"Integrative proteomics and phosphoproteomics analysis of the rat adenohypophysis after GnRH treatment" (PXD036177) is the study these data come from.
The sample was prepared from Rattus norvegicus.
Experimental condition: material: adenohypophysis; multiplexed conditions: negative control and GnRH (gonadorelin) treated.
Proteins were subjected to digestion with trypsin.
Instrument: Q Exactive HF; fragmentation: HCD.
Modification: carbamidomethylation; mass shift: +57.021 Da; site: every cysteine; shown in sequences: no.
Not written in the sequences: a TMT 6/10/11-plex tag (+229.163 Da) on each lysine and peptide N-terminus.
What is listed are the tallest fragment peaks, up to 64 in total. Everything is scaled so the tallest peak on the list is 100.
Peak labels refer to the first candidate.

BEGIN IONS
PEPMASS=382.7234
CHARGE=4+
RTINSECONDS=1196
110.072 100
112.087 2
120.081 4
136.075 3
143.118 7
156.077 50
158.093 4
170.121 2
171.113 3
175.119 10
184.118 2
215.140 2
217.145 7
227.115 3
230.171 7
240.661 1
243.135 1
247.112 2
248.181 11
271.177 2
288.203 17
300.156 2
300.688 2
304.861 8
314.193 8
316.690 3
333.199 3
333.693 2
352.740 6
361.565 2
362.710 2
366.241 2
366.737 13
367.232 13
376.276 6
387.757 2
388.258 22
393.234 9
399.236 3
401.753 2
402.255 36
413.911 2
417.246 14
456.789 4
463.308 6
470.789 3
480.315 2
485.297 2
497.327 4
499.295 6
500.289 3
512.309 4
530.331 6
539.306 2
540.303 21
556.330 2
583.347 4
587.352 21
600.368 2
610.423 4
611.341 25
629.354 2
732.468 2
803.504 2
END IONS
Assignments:
| m/z | ion |
|---|---|
| 110.072 | imm(H) |
| 367.232 | b1 |
| 230.171 | whole tag |
| 463.308 | y2 |
| 376.276 | y1 |
| 583.347 | y3-NH3 |
| 136.075 | imm(Y) |
| 600.368 | y3 |
| 300.688 | y3++ |
| 480.315 | b2 |
| 333.693 | b4++ |
| 300.156 | internal LAN[+0.9840] |
| 184.118 | b1++ |
| 240.661 | b2++ |
Suggested sequence: HLAN[+0.9840]YVHSK
Confidence: uncertain, 50%
Neutral mass: 1526.864 Da